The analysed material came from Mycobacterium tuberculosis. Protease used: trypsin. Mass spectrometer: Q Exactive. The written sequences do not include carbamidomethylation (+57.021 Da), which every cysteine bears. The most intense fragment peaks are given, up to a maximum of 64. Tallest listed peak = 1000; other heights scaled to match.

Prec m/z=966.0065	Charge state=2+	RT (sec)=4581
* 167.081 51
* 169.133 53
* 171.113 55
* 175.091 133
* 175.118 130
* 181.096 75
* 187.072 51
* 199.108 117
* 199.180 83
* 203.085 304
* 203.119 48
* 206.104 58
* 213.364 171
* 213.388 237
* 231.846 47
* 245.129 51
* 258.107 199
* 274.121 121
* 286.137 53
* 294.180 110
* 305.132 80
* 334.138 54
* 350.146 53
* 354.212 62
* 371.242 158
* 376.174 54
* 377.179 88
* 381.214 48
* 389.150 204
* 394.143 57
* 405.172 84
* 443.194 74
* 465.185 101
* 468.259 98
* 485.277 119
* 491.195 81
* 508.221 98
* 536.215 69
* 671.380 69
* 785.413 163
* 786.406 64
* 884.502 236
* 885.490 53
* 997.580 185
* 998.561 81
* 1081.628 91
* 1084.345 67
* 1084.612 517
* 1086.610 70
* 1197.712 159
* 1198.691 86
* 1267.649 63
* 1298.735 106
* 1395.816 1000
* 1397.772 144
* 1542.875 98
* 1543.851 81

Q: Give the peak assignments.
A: 175.118 = y1 +R, 371.242 = y3 +PV, 485.277 = y4 +N, 671.380 = y6 +SV, 785.413 = y7 +N, 884.502 = y8 +V, 997.580 = y9 +L, 1084.612 = y10 +S, 1197.712 = y11 +I, 1298.735 = y12 +T, 1395.816 = y13 +P, 1542.875 = y14 +F, 203.085 = b2 +MA, 274.121 = b3 +A, 389.150 = b4 +D, 536.215 = b5 +F, 354.212 = y3-NH3, 468.259 = y4-NH3, 175.091 = a2, 508.221 = a5, 171.113 = int PT-CO, 181.096 = int PT-H2O, 187.072 = int AD, 199.108 = int PT, 245.129 = int FP, 258.107 = int AAD, 334.138 = int ADF

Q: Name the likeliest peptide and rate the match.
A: MAADFPTISLVNSVNPVR
ID confidence: 99%

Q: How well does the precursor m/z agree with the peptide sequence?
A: Using the theoretical m/z of 966.0064, one obtains an error of +0.1 ppm.

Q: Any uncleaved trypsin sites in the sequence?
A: None.

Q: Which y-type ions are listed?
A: y1, y3, y4, y6, y7, y8, y9, y10, y11, y12, y13 and y14.

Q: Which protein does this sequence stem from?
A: Threonine synthase (thrC, P9WG59), residues 152 to 169.